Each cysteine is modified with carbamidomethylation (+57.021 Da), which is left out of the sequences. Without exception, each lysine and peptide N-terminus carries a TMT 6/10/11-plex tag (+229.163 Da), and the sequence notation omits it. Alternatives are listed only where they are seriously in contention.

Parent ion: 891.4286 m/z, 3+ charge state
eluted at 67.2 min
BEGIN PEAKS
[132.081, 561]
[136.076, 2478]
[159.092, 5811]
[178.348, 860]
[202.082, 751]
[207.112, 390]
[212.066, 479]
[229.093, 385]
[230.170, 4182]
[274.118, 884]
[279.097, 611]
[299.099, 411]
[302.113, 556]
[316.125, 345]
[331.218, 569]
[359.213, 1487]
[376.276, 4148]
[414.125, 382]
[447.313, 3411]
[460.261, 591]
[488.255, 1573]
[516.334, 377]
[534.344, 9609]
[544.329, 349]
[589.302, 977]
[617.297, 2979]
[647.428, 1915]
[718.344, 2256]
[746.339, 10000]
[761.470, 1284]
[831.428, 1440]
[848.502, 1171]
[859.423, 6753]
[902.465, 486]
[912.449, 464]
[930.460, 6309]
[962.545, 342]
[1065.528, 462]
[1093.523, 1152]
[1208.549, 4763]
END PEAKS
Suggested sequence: EEEELAYDWSDNNSNISAK (confidence 99%)
Error: -0.6 ppm
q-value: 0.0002
Protein match: Microtubule-actin cross-linking factor 1, isoforms 1/2/3/4/5 (MACF1, Q9UPN3)
Location: 700-718
Taxon: Homo sapiens
Residues the ladder does not order: W9-N12
Ions assigned: 136.076: imm Y; 159.092: imm W; 202.082: NS internal; 229.093: NN internal; 230.170: intact tag; 274.118: WS internal; 279.097: YD internal; 302.113: DW internal; 316.125: NNS internal; 331.218: a(1)+; 359.213: b(1)+; 376.276: y(1)+; 447.313: y(2)+; 460.261: a(2)+; 488.255: b(2)+; 516.334: y(3)-H2O+; 534.344: y(3)+; 589.302: a(3)+; 617.297: b(3)+; 647.428: y(4)+; 718.344: a(4)+; 746.339: b(4)+; 761.470: y(5)+; 831.428: a(5)+; 848.502: y(6)+; 859.423: b(5)+; 902.465: a(6)+; 912.449: b(6)-H2O+; 930.460: b(6)+; 962.545: y(7)+; 1065.528: a(7)+; 1093.523: b(7)+; 1208.549: b(8)+

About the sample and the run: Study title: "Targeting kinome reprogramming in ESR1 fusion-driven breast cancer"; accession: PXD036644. The study covers Homo sapiens and Mus musculus. Sample conditions: material: patient-derived xenograft tumor; clinical group: ER-positive breast cancer; fraction: 05. Peptides were generated by digestion with trypsin. Instrument and fragmentation method: LTQ Orbitrap, HCD.